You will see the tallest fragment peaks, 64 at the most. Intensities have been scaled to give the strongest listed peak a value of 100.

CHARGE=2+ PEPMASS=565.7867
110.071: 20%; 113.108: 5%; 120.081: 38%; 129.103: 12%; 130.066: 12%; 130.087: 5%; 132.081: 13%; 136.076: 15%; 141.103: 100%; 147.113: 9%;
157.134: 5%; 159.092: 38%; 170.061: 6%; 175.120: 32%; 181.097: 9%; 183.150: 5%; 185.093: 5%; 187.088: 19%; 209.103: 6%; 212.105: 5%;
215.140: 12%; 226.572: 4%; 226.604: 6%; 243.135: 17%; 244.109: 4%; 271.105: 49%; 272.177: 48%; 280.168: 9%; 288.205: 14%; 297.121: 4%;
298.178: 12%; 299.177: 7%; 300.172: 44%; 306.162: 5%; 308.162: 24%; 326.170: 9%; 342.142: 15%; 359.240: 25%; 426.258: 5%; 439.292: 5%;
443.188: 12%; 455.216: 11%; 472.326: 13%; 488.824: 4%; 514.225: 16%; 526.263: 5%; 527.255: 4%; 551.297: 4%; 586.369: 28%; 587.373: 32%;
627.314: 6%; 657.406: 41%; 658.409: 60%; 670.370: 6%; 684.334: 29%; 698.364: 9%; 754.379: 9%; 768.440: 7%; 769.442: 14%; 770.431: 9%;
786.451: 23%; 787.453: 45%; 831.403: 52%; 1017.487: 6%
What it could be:
1) IWFGIATAHD (very high)
Mods: none; Monoisotopic mass: 1129.5556 Da; Precursor mass error: +2.8 ppm; Intensity explained: 34%; Bonds covered: 8 of 9; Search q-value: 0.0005; Observed mass: 1129.559 Da
Peak assignments:
  110.071 immonium H
  120.081 immonium F
  159.092 immonium W
  271.105 y2+
  272.177 a2+
  300.172 b2+
  342.142 y3+
  443.188 y4+
  514.225 y5+
  627.314 y6+
  670.370 b6-H2O+
  684.334 y7+
  831.403 y8+
  1017.487 y9+

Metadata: This sample is of Arabidopsis thaliana origin. Experimental condition: strain: Col-0; genotype: wild type; treatment: 15N metabolic labelling. Proteins were subjected to digestion with trypsin. The spectra come from Orbitrap Exploris 240, and fragmentation was by HCD.